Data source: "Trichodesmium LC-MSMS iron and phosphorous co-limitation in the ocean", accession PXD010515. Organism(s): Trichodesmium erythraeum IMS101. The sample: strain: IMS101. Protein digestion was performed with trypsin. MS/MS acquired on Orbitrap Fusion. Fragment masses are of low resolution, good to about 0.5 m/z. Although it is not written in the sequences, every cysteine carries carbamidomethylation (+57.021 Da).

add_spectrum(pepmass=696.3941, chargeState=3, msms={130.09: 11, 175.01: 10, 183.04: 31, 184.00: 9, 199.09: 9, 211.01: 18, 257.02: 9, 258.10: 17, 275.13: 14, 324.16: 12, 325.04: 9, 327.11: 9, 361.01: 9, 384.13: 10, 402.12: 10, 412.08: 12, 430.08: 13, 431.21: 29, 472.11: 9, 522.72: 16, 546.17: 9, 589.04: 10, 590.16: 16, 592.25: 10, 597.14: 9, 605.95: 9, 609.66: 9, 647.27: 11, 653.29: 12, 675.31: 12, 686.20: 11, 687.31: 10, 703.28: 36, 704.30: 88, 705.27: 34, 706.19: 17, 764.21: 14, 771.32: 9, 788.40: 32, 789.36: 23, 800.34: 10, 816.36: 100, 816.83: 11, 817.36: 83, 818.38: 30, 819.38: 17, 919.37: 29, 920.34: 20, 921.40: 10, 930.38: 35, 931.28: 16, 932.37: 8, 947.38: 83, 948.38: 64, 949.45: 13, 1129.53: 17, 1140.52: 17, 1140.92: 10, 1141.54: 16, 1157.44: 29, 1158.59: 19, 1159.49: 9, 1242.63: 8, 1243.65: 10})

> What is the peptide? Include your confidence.
1) RTQFGLLMPILLGTDGVQK 99%

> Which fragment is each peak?
257.02 (y2-H2O), 258.10 (b2), 275.13 (y2), 324.16 (y6 2+), 431.21 (y4), 522.72 (b9 2+ or y10 2+), 546.17 (y5), 590.16 (b5), 647.27 (y6), 675.31 (a6), 686.20 (y7-H2O or b6-NH3), 703.28 (b6), 704.30 (y7), 705.27 (y7 M+1), 771.32 (b14 2+), 788.40 (a7), 800.34 (y8-NH3), 816.36 (b7), 817.36 (y8), 818.38 (y8 M+1), 919.37 (a8), 930.38 (y9), 931.28 (y9 M+1), 947.38 (b8), 948.38 (b8 M+1), 1140.52 (y11), 1157.44 (b10), 1158.59 (b10 M+1)